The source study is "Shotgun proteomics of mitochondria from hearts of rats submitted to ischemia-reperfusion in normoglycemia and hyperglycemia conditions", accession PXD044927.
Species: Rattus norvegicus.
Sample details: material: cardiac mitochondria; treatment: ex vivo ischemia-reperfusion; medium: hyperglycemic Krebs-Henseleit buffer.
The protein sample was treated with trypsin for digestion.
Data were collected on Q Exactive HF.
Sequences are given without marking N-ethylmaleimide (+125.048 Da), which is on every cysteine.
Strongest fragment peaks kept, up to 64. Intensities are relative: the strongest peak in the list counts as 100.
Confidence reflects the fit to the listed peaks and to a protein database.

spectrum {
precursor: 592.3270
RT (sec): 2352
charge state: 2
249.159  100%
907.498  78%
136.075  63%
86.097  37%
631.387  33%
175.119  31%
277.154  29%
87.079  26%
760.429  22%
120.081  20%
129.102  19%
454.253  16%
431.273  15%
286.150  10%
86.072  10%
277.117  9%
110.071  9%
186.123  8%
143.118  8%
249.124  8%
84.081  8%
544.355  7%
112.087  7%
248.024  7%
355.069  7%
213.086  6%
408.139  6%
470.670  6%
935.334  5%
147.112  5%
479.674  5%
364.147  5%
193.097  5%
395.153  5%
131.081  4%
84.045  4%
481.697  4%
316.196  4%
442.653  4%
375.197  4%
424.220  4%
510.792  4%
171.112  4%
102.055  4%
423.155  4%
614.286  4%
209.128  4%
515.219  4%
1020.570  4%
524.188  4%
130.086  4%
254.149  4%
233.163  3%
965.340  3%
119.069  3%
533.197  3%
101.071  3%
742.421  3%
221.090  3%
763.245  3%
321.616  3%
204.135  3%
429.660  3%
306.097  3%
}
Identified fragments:
249.159 a2
907.498 y8
136.075 immonium Y
86.097 immonium L/I
631.387 y6
175.119 y1
277.154 b2
760.429 y7
120.081 immonium F
454.253 y8++
431.273 y4
277.117 int(FE)
143.118 int(IG-CO)
249.124 int(FE-CO)
84.081 immonium K-NH3
544.355 y5
112.087 immonium R-NH3
364.147 int(FES)
84.045 immonium E-H2O
316.196 y6++
424.220 b3
510.792 y9++
171.112 int(IG)
102.055 immonium E
742.421 y7-H2O
Peptide call: YIFESIGAKR [very strong, 99%]
Modifications: none; Chemical formula: C55H86N14O15; Precursor mass error: -0.2 ppm; Explained intensity: 70%; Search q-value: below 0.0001; Species: Rattus norvegicus; Neutral mass: 1182.639 Da; Residues the ladder does not order: G7-K9